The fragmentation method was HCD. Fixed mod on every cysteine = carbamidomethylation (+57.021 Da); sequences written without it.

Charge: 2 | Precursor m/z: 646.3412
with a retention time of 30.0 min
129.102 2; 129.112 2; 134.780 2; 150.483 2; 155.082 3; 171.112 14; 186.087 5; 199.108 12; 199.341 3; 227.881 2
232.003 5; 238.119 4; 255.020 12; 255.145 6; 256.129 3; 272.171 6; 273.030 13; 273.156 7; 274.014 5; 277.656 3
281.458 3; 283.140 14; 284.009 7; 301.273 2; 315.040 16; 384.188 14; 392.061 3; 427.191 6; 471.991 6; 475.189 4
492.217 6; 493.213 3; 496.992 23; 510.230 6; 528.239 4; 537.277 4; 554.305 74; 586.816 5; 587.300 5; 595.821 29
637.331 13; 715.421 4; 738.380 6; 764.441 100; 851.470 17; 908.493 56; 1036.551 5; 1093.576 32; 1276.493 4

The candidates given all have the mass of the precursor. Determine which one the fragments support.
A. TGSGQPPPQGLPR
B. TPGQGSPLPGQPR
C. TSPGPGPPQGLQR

B

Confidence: very high
Annotated peaks:
- y(2), 272.17
- y(5), 554.31
- y(7), 764.44
- y(8), 851.47
- y(9), 908.49
- y(10), 1036.55
- y(11), 1093.58
- y(12)++, 595.82
- b(2), 199.11
- b(3), 256.13
- b(4), 384.19
- b(6), 528.24
- b(8), 738.38
- y(2)-NH3, 255.15
- y(5)-NH3, 537.28
- y(12)-H2O++, 586.82
- y(12)-NH3++, 587.30
- b(3)-H2O, 238.12
- b(6)-H2O, 510.23
- a(2), 171.11
- parent-H2O++, 637.33
- int PG, 155.08
- int GQ, 186.09
- int PGQ, 283.14
- int PGQGS, 427.19
- imm R, 129.11